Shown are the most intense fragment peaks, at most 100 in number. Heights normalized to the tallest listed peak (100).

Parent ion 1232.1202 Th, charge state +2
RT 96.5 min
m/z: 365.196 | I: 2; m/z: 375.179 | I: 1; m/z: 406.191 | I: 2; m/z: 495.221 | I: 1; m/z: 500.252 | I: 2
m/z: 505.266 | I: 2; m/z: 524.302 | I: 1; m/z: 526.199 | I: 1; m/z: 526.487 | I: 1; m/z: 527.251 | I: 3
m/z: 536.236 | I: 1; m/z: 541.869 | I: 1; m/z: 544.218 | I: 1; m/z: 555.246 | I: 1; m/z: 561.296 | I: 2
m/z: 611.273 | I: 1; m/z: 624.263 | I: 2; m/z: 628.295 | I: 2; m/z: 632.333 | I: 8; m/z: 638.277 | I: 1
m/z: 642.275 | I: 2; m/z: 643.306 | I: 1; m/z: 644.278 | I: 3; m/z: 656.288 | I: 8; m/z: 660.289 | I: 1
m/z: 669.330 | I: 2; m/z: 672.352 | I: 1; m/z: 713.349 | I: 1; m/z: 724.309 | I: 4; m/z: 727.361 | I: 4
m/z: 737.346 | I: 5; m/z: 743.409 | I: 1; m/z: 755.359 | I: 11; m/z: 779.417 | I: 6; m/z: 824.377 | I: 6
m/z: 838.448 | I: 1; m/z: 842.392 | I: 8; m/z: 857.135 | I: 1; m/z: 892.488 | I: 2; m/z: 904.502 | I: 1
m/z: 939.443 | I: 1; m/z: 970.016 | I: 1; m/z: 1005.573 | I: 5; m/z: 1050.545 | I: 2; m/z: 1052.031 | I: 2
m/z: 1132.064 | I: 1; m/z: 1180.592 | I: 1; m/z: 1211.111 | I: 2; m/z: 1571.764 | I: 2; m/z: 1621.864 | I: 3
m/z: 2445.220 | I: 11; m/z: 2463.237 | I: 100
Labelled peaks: y5 (561.296), y6 (632.333), y7 (779.417), y8 (892.488), y9 (1005.573), y14 (1621.864), y18²⁺ (1050.545), y19²⁺ (1132.064), b4 (527.251), b5 (656.288), b6 (755.359), b7 (842.392), b8 (939.443), b13 (1571.764), b5-H2O (638.277), b6-H2O (737.346), b7-H2O (824.377), a5 (628.295), a6 (727.361), precursor (2463.237), internal-YYEV (555.246)
Sequence: ISYYEVSPNYEILIFATDVAR (confidence 0.99)
Molecular formula: C115H171N25O35
Error: -4.5 ppm
Backbone bonds with an ion: 12 of 20
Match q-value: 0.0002
Observed mass: 2462.226 Da

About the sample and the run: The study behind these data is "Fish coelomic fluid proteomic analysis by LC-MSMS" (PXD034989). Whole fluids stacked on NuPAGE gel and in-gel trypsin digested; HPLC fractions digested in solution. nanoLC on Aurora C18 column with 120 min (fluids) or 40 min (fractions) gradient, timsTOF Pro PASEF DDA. Proteolysis was carried out with trypsin. What were the spectra measured on? timsTOF Pro.